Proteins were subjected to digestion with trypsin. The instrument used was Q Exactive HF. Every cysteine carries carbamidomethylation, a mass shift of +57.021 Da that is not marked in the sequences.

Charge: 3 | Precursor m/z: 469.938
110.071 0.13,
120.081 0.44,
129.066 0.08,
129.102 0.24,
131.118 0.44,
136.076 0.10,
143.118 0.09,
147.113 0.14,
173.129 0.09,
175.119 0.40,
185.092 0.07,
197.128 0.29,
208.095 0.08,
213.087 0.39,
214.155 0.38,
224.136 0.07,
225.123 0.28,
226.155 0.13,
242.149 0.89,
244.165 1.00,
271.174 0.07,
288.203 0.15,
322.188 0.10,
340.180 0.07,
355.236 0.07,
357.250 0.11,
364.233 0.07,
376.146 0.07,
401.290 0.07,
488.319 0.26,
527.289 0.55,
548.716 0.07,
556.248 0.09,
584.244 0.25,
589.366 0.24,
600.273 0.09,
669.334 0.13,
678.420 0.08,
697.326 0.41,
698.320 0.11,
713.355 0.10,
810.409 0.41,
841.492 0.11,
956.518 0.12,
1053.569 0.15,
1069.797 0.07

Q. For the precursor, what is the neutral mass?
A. The m/z less the proton mass (1.00728), all multiplied by 3, is 1406.792 Da.

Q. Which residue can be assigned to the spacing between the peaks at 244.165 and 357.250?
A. Observed difference: 113.085. Matching residue: leucine or isoleucine (L/I). Residue mass: 113.084.

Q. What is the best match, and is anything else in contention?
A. IQIPDYAHLLPK (confidence 99%)

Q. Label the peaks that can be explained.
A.
147.11  y1
244.17  y2
357.25  y3
841.49  y7
956.52  y8
1053.57  y9
527.29  y9++
242.15  b2
355.24  b3
129.10  y1-H2O
226.16  y2-H2O
224.14  b2-H2O
225.12  b2-NH3
713.36  b6-NH3
214.16  a2
185.09  internal PD-CO
213.09  internal PD
322.19  internal AHL
364.23  internal HLL
584.24  internal PDYAH
697.33  internal PDYAHL
110.07  H immonium
136.08  Y immonium